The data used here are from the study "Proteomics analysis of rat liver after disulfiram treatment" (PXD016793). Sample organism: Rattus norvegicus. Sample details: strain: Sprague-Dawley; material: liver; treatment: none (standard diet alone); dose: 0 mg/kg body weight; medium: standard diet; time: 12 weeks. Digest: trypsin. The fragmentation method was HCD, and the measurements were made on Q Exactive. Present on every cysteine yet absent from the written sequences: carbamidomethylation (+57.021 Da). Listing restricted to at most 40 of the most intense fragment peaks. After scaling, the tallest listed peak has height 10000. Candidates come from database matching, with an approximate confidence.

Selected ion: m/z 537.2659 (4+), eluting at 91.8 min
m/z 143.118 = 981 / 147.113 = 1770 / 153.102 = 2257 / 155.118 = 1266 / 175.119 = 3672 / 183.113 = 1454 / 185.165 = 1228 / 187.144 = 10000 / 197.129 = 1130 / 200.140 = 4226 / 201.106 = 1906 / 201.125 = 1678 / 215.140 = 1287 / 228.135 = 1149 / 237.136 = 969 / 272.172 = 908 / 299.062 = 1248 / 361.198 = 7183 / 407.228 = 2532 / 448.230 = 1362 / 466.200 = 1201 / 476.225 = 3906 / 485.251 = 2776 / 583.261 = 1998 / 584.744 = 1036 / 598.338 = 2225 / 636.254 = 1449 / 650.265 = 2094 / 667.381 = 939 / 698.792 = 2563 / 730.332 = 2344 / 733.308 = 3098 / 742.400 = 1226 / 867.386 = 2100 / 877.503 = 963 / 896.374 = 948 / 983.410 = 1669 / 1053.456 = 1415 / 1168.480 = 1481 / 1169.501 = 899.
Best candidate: NLLKEESIVHSYPCDWR (99%)
Theoretical neutral mass: 2145.0313 Da
Precursor error: +1.5 ppm
Explained intensity: 32%
Cleavages seen: 8 of 16
Measured neutral mass: 2145.034 Da
Residues whose order the peaks leave open: N1-L2, L3-H10
Ion assignments: 175.119 is y1+ | 200.140 is a2+ | 228.135 is b2+ | 361.198 is y2+ | 476.225 is y3+ | 636.254 is y4+ | 733.308 is y5+ | 896.374 is y6+ | 983.410 is y7+